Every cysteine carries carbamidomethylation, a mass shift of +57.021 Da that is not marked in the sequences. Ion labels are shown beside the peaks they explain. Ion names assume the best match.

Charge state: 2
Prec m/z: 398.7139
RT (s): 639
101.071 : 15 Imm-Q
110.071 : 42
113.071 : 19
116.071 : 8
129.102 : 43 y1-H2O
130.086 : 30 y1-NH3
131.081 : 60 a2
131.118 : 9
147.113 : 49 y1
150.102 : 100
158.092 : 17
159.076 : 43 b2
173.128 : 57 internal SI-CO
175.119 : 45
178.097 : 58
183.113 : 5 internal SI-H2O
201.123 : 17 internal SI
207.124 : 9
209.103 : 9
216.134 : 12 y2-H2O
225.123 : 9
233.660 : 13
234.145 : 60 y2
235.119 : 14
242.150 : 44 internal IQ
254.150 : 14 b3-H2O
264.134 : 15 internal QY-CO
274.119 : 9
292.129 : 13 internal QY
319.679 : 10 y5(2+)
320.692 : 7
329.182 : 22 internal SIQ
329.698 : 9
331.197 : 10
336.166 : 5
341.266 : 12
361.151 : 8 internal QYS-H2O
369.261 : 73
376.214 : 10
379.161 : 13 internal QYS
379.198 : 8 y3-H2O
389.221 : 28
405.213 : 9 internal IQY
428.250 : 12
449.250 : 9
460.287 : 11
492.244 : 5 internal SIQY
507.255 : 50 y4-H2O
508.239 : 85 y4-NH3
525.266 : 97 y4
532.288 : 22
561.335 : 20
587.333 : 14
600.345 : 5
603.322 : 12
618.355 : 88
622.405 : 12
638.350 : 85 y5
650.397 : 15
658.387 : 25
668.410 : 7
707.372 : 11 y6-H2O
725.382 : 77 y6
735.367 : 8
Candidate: ASIQYSK (almost certain)
PTMs: none
Molecular formula: C35H57N9O12
Monoisotopic mass: 795.4127 Da
Mass error: +0.7 ppm
Bonds covered: 5 of 6
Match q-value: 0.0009
From protein: ADP-ribosyl cyclase/cyclic ADP-ribose hydrolase 2 (BST1, Q10588)
Position in protein: 175-181
Protein's organism: Homo sapiens
Neutral mass: 795.413 Da
Order not shown by the fragments: Q4-Y5
Likely interfering peptide: RLVPPSK [z=2] - 331.197 -> y3 | 369.261 -> b3 | 428.250 -> y4 | 650.397 -> b6

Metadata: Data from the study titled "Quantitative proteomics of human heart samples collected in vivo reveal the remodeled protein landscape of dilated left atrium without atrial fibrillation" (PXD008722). Origin (species): Homo sapiens. Proteolysis: trypsin. The mass spectrometer used was Q Exactive, with HCD as the fragmentation method.